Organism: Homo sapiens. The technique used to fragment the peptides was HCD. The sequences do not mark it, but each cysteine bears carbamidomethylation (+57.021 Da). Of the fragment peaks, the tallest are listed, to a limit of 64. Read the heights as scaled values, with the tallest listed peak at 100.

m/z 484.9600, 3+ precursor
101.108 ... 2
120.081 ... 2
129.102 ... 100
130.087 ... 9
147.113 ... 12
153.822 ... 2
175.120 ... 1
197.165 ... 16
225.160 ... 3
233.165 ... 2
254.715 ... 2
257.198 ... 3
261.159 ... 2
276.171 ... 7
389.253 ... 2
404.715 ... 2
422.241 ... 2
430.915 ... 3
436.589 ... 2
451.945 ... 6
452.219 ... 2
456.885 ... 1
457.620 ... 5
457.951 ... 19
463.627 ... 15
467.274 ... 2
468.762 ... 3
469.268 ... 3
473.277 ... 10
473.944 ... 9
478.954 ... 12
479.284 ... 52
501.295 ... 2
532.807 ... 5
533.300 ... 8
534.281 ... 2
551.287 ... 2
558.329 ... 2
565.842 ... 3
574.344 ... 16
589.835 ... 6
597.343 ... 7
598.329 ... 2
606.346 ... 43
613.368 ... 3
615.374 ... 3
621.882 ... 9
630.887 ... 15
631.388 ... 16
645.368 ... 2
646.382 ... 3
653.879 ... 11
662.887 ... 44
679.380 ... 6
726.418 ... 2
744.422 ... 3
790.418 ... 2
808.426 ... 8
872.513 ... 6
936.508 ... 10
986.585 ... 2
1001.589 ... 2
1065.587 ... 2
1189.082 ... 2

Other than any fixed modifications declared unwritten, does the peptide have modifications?
Yes. On the peptide: oxidation on M9.

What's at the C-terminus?
Lysine (K).

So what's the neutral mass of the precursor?
(m/z − 1.00728) × 3 = 1451.858 Da.

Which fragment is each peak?
| m/z | ion |
|---|---|
| 129.102 | y1-H2O |
| 479.284 | precursor-NH3+++ |
| 662.887 | y10++ |
| 606.346 | y9++ |
| 574.344 | y9-CH4SO++ |
| 631.388 | y10-CH4SO++ 13C |
| 630.887 | y10-CH4SO++ |
| 463.627 | precursor-CH4SO+++ |
| 147.113 | y1 |
| 478.954 | precursor-H2O+++ |
| 653.879 | b10++ |
| 936.508 | y7 |
| 130.087 | y1-NH3 |
| 808.426 | y6 |
| 276.171 | int. FK |
| 597.343 | y9-H2O++ |
| 589.835 | b9++ |
| 679.380 | y5 |
| 532.807 | y8++ |
| 744.422 | y6-CH4SO |
| 469.268 | y7++ 13C |
| 257.198 | y2-H2O |
| 468.762 | y7++ |
| 225.160 | b2-NH3 |
| 120.081 | imm F |
| 101.108 | a1 |
| 551.287 | y4 |
| 261.159 | int. IF |
| 404.715 | y6++ |
| 422.241 | y3 |
| 790.418 | y6-H2O |
| 645.368 | b10-NH3++ |
| 233.165 | int. IF-CO |
| 389.253 | b3 |

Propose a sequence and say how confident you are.
KIFKKEKEM[+15.9949]KK (99%)

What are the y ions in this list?
y1, y3, y4, y5, y6, y7, y8, y9 and y10.